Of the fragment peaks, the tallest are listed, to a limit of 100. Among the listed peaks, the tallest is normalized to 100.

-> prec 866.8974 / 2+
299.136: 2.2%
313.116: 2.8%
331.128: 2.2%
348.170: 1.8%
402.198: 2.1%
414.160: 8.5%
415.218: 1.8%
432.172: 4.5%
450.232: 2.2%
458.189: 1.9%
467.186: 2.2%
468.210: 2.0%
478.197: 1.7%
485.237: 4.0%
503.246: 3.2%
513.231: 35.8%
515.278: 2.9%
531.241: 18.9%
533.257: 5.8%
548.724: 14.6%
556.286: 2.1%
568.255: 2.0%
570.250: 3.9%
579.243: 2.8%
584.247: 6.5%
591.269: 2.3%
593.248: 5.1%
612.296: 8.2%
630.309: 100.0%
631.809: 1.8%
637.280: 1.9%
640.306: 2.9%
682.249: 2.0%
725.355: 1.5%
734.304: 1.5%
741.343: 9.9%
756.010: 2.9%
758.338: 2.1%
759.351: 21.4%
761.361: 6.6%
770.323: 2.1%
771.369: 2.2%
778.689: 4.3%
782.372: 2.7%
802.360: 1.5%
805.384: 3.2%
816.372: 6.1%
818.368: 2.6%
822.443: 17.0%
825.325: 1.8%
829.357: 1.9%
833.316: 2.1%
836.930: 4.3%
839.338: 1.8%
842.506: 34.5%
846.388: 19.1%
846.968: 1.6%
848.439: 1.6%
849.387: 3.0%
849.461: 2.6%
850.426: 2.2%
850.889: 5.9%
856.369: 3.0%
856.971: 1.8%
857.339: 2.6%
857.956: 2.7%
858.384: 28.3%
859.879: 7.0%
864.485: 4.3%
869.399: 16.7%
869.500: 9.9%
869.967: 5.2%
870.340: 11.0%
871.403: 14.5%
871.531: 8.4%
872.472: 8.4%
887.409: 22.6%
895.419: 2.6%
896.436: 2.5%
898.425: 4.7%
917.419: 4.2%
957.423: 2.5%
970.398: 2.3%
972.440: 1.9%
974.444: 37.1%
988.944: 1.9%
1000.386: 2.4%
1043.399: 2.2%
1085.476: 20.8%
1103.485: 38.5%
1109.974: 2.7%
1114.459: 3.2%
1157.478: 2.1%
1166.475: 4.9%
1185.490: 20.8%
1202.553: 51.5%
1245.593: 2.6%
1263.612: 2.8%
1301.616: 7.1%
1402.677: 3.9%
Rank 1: DSQTVVEGASEPPSDSK - 99%
Mods: none
Calculated monoisotopic mass: 1731.7799 Da
Share of listed intensity explained: 60%
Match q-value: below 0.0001
Observed mass: 1731.780 Da
Stretches of unproven order: D1-Q3, P13-K17
Assignments:
533.257  y5
846.388  y8
917.419  y9
1202.553  y12
1301.616  y13
1402.677  y14
331.128  b3
432.172  b4
531.241  b5
630.309  b6
759.351  b7
816.372  b8
887.409  b9
974.444  b10
1103.485  b11
829.357  y8-NH3
313.116  b3-H2O
414.160  b4-H2O
513.231  b5-H2O
612.296  b6-H2O
741.343  b7-H2O
869.399  b9-H2O
957.423  b10-NH3
1085.476  b11-H2O
503.246  a5
858.384  precursor-NH3++

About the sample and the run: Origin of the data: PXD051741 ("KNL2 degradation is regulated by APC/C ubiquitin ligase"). Origin (species): Arabidopsis thaliana. Experimental condition: extract: IgG bead affinity purification, in-gel tryptic digest. The digest was prepared with trypsin. Tandem mass spectra were obtained on maXis.